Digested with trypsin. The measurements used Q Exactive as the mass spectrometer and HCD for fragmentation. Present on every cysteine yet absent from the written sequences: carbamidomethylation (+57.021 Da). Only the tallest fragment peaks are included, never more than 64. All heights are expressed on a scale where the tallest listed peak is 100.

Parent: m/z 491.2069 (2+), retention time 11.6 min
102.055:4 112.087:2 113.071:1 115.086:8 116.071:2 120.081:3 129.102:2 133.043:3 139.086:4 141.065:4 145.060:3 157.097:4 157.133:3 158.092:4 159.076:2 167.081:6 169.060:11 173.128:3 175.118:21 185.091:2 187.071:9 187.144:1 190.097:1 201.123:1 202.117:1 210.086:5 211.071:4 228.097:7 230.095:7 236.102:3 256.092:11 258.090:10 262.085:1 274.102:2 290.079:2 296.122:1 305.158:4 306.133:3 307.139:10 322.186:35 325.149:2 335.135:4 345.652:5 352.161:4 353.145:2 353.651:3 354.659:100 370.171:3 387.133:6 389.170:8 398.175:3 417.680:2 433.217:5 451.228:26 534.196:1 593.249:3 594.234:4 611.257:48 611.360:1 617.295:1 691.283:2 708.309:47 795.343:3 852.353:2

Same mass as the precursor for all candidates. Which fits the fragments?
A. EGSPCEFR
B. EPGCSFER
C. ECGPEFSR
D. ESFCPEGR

(A)

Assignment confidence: 0.99
Ions assigned: 175.118 is y1 | 322.186 is y2 | 451.228 is y3 | 611.257 is y4 | 306.133 is y4²⁺ | 708.309 is y5 | 354.659 is y5²⁺ | 795.343 is y6 | 398.175 is y6²⁺ | 187.071 is b2 | 274.102 is b3 | 158.092 is y1-NH3 | 305.158 is y2-NH3 | 433.217 is y3-H2O | 593.249 is y4-H2O | 594.234 is y4-NH3 | 691.283 is y5-NH3 | 345.652 is y5-H2O²⁺ | 389.170 is y6-H2O²⁺ | 417.680 is y7-H2O²⁺ | 169.060 is b2-H2O | 256.092 is b3-H2O | 353.145 is b4-H2O | 102.055 is a1 | 159.076 is a2 | 145.060 is int. GS | 157.097 is int. SP-CO | 167.081 is int. SP-H2O | 185.091 is int. SP | 230.095 is int. PC-CO | 258.090 is int. PC | 262.085 is int. CE-CO | 290.079 is int. CE | 387.133 is int. PCE | 534.196 is int. PCEF | 112.087 is imm R-NH3 | 120.081 is imm F | 133.043 is imm C(cam)